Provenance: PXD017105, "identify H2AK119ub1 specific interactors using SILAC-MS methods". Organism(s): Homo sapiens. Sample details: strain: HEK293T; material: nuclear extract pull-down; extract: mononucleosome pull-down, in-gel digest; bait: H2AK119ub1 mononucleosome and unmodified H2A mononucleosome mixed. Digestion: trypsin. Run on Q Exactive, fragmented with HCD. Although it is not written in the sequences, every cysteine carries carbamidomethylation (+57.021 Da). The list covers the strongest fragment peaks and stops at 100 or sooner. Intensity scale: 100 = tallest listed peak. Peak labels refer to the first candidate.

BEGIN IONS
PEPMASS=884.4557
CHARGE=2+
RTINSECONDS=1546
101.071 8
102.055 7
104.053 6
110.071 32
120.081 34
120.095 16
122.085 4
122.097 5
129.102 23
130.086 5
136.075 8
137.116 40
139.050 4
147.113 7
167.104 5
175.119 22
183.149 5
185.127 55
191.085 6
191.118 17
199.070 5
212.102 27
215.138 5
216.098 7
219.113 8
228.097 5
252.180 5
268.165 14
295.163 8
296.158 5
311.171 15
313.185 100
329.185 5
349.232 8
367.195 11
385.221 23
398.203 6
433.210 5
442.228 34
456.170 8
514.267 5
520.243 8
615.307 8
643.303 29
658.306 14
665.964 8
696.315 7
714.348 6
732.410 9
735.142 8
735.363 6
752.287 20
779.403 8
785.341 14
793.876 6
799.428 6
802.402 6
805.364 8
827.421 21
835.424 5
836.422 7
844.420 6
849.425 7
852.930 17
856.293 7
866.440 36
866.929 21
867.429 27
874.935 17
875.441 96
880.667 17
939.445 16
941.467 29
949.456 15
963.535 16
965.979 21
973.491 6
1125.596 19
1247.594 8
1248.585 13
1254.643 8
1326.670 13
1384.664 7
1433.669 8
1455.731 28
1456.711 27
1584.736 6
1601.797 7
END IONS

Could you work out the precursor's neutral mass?
The neutral mass is 1766.897 Da, from (m/z − 1.00728) × 2.

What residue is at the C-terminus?
Residue: arginine (R).

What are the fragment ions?
313.185 → y2
875.441 → parent-H2O++
185.127 → y1
120.081 → imm F
442.228 → y3
941.467 → y7
643.303 → b5
1455.731 → b12
385.221 → b3
827.421 → b7
1125.596 → y9
191.118 → a2
963.535 → b8
658.306 → y5
1326.670 → b11
1254.643 → y10
101.071 → imm Q
805.364 → y6
615.307 → a5
219.113 → b2
102.055 → imm E
799.428 → a7
714.348 → b6
514.267 → b4
296.158 → y2-NH3

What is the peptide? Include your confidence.
AFR[Label:13C(6)15N(4)]EEAIK[Label:13C(6)15N(2)]FSEEQR[Label:13C(6)15N(4)] [99%]

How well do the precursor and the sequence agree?
We calculate m/z 884.4546, so the error is +1.3 ppm.

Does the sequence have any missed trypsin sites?
No.